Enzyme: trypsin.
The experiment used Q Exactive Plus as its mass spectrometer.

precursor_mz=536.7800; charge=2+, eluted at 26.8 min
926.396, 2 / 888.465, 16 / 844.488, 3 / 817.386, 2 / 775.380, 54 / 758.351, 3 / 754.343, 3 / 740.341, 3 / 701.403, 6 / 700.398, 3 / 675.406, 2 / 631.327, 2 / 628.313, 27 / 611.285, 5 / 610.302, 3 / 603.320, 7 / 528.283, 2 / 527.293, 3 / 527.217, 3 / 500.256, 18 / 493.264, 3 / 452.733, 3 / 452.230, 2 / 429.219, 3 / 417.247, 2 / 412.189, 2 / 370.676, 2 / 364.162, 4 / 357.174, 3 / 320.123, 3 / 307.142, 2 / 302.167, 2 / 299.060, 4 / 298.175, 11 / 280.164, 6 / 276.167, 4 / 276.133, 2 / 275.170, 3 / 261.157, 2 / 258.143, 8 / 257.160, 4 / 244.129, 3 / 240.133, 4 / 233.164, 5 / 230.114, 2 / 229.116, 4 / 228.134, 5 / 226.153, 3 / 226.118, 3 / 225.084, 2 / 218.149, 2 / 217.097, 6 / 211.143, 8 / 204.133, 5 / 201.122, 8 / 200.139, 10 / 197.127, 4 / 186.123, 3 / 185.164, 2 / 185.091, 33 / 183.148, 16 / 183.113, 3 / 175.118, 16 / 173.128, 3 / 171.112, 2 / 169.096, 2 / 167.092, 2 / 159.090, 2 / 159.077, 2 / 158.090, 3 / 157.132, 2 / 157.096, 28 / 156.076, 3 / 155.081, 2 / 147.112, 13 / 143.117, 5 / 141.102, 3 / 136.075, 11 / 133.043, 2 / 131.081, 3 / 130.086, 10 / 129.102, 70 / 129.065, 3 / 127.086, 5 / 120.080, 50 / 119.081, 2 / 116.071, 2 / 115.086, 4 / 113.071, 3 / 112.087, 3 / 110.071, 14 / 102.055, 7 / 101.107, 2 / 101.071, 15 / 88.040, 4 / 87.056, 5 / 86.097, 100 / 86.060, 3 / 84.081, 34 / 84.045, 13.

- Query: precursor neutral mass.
  Using (m/z − 1.00728) × 2, the mass is 1071.545 Da.

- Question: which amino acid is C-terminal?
  Arginine (R)

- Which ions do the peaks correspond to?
  175.12 = y1 +R; 276.17 = y2 +T; 429.22 = y3 +H(+15.99); 500.26 = y4 +A; 628.31 = y5 +Q; 775.38 = y6 +F; 888.47 = y7 +I; 493.26 = y8++ +P; 185.09 = b2 +SP; 298.18 = b3 +I; 158.09 = y1-NH3; 412.19 = y3-NH3; 610.30 = y5-H2O; 611.29 = y5-NH3; 758.35 = y6-NH3; 280.16 = b3-H2O; 157.10 = a2; 183.15 = int PI-CO; 211.14 = int PI; 233.16 = int IF-CO; 261.16 = int IF; 276.13 = int FQ; 84.05 = Q-NH3 immonium; 86.10 = L/I immonium; 101.07 = Q immonium; 110.07 = H immonium; 112.09 = R-NH3 immonium; 120.08 = F immonium

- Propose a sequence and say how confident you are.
  SPIFQAH(+15.99)TR, 90%

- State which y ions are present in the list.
  y1, y2, y3, y4, y5, y6, y7 and y8.

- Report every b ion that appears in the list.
  b2 and b3.

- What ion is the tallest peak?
  Assignment for m/z 86.097: L/I immonium, i.e. the immonium ion of leucine or isoleucine.

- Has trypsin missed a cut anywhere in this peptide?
  Missed cleavages: none.